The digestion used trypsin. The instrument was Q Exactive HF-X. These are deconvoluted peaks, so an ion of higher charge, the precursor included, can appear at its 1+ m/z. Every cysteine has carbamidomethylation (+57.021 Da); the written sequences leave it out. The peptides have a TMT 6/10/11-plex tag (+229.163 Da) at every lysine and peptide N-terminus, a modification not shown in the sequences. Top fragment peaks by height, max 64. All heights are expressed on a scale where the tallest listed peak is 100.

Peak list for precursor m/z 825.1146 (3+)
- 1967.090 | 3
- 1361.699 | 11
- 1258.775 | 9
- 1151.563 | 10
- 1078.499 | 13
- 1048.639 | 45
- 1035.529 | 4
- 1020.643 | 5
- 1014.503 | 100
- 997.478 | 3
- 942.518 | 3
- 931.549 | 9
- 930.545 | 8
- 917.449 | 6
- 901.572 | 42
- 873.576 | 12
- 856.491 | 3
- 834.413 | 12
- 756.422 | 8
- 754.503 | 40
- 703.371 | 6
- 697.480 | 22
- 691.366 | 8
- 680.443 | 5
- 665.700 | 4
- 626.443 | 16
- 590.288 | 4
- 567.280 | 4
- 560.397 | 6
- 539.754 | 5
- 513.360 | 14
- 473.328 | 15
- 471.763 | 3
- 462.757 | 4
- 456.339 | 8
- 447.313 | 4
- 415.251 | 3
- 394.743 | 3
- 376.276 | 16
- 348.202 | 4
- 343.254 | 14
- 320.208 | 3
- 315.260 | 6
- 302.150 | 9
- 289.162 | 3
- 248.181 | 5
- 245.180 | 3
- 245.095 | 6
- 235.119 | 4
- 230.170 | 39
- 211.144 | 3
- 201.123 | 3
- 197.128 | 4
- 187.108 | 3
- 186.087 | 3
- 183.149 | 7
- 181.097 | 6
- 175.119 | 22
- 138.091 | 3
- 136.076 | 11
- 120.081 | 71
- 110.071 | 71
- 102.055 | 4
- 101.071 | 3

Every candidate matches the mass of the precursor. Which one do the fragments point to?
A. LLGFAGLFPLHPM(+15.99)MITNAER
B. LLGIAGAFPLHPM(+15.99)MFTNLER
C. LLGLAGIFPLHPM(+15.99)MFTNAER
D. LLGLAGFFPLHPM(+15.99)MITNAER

D
How many b and y ions match? 13 for A, 7 for B, 9 for C and 16 for D.

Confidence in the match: good
Peak annotations: y1 (175.12) | y5 (590.29) | y6 (703.37) | y7 (834.41) | y9 (1078.50) | y9(2+) (539.75) | b1 (343.25) | b2 (456.34) | b3 (513.36) | b4 (626.44) | b5 (697.48) | b6 (754.50) | b7 (901.57) | b8 (1048.64) | b10 (1258.78) | b15(2+) (942.52) | y8-CH4SO (917.45) | y9-CH4SO (1014.50) | y10-CH4SO (1151.56) | y12-CH4SO (1361.70) | b16-H2O (1967.09) | a1 (315.26) | a7 (873.58) | a8 (1020.64) | internal-PL-CO (183.15) | internal-NA (186.09) | internal-PL (211.14) | internal-HP (235.12) | internal-PM(+15.99) (245.10) | internal-PLH (348.20) | immonium E (102.06) | immonium H (110.07) | immonium F (120.08) | whole tag (230.17)